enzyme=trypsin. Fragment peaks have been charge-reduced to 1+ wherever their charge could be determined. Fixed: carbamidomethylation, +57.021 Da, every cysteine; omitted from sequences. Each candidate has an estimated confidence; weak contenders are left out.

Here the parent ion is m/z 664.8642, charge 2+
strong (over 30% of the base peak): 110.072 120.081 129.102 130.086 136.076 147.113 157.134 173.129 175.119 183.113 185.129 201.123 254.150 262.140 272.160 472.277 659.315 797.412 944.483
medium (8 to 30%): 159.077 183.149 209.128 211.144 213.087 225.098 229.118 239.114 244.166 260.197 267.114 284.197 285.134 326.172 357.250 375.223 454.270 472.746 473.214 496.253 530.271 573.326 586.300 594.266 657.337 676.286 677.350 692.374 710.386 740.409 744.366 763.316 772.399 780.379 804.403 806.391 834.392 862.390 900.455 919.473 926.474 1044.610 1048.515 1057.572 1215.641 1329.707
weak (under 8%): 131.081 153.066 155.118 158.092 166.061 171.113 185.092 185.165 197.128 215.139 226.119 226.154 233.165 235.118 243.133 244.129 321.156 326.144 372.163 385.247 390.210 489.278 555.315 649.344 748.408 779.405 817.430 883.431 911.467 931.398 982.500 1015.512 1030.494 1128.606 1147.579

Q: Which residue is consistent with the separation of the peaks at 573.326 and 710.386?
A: Here the gap is 137.060, a match for histidine (H) with its residue mass of 137.059.

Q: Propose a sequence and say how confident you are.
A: LSALFSHTPLDK (firm, 99%)

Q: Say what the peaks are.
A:
147.113,y1 +K
262.140,y2 +D
375.223,y3 +L
472.277,y4 +P
573.326,y5 +T
710.386,y6 +H
797.412,y7 +S
944.483,y8 +F
472.746,y8^2
1057.572,y9 +L
1128.606,y10 +A
1215.641,y11 +S
201.123,b2 +LS
272.160,b3 +A
385.247,b4 +L
129.102,y1-H2O
130.086,y1-NH3
244.129,y2-H2O
454.270,y4-H2O
555.315,y5-H2O
692.374,y6-H2O
779.405,y7-H2O
390.210,y7-H2O^2
926.474,y8-H2O
183.113,b2-H2O
254.150,b3-H2O
173.129,a2
244.166,a3
357.250,a4
131.081,internal-SA-CO
157.134,internal-AL-CO
159.077,internal-SA
183.149,internal-PL-CO
185.129,internal-AL
211.144,internal-PL
225.098,internal-SH
229.118,internal-LD
239.114,internal-HT
326.144,internal-SHT
326.172,internal-PLD
473.214,internal-FSHT
110.072,immonium H
120.081,immonium F

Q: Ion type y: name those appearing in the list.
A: y1, y2, y3, y4, y5, y6, y7, y8, y9, y10 and y11.

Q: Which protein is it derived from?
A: Aminopeptidase (LOC118272319, A0A9R0DLI3, Spodoptera frugiperda), residues 699 to 710; the same sequence is also encoded elsewhere (other genes: 2).